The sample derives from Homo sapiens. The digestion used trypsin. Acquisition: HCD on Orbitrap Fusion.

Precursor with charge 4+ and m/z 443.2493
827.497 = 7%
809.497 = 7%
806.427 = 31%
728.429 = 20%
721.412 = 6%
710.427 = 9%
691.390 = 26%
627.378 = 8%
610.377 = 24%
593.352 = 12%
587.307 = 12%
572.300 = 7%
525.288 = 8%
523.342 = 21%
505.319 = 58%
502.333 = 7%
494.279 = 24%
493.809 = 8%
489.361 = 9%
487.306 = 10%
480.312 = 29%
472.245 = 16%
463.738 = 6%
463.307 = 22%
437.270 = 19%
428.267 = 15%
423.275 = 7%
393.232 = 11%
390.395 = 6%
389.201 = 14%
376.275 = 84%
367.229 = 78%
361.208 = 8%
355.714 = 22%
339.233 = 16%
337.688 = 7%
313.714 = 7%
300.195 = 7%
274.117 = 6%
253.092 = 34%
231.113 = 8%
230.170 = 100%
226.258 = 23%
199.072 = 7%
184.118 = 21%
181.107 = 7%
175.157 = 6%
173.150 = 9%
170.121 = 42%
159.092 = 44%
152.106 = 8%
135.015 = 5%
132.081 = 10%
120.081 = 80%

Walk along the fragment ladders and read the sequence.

The precursor m/z of 443.2493 at charge 4+ translates to a neutral mass of 1768.968 Da.

y series read C-terminus first; origin at water plus a proton (19.018):
y1 376.275: +357.257 = K(+229.16)
y2 505.319: +129.044 = E
y3 691.390: +186.071 = W
y4 806.427: +115.037 = D
Last y ion to MH+: 963.55 = residues left unassigned

b-ion ladder, read starting at the N-terminus, from a single proton (1.007):
b1 367.229: +366.222 = H with the terminal +229.16
b2 480.312: +113.083 = L/I
b3 627.378: +147.066 = F
b4 728.429: +101.051 = T
b5 827.497: +99.068 = V

Joining the ladders at b 827.497 and y 806.427: 137.06 = H

Peptide matched to the spectrum: [TMT6plex]-HLFTVHDWEK[TMT6plex], computed mass 1768.967 Da. The masses do not tell L from I, so that choice is not read from the ladders.

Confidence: very strong
Peak identities:
- tag ion, 230.170
- y1, 376.275
- Imm-F, 120.081
- b1, 367.229
- y2, 505.319
- Imm-W, 159.092
- int HD, 253.092
- y4, 806.427
- b2, 480.312
- y3, 691.390
- b4-H2O++, 355.714
- b1++, 184.118
- b4, 728.429
- a1, 339.233
- y5++, 472.245
- y2-H2O, 487.306
- b3, 627.378
- b5, 827.497
- y3-NH3++, 337.688
- y7++, 572.300